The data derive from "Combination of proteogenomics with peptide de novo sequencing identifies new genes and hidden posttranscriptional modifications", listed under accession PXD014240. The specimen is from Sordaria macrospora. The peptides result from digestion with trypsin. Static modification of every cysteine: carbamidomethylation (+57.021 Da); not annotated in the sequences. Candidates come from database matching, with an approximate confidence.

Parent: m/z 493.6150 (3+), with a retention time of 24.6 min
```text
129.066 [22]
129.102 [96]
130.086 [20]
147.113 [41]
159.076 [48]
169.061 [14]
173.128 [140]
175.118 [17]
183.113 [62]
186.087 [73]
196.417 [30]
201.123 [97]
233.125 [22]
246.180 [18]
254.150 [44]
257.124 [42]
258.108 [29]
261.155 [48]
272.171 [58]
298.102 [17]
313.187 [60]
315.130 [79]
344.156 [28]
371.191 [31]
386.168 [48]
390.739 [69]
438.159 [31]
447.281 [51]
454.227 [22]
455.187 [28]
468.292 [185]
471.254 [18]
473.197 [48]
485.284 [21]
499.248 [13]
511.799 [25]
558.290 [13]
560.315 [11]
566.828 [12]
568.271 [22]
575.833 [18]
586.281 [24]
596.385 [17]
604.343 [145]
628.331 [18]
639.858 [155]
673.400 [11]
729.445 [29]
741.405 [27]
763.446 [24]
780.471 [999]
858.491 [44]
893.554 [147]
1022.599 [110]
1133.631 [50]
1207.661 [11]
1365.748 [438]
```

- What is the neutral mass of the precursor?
  First m/z − 1.00728, then × 3: 1477.823 Da.

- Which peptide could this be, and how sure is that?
  ISAGQELPSKPVPR (confident, 99%)

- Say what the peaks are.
  y(1) = 175.118, y(2) = 272.171, y(4) = 468.292, y(5) = 596.385, y(7) = 780.471, y(7)++ = 390.739, y(8) = 893.554, y(8)++ = 447.281, y(9) = 1022.599, y(9)++ = 511.799, y(10)++ = 575.833, y(12)++ = 639.858, y(13) = 1365.748, b(2) = 201.123, b(6) = 586.281, b(12) = 1207.661, y(7)-NH3 = 763.446, y(10)-NH3 = 1133.631, y(10)-H2O++ = 566.828, b(2)-H2O = 183.113, b(3)-H2O = 254.150, b(6)-H2O = 568.271, a(2) = 173.128, a(6) = 558.290, AG internal = 129.066, SA internal = 159.076, GQ internal = 186.087, AGQ internal = 257.124, QE internal = 258.108, PSK internal = 313.187, GQE internal = 315.130, SAGQ internal = 344.156, QEL internal = 371.191, AGQE internal = 386.168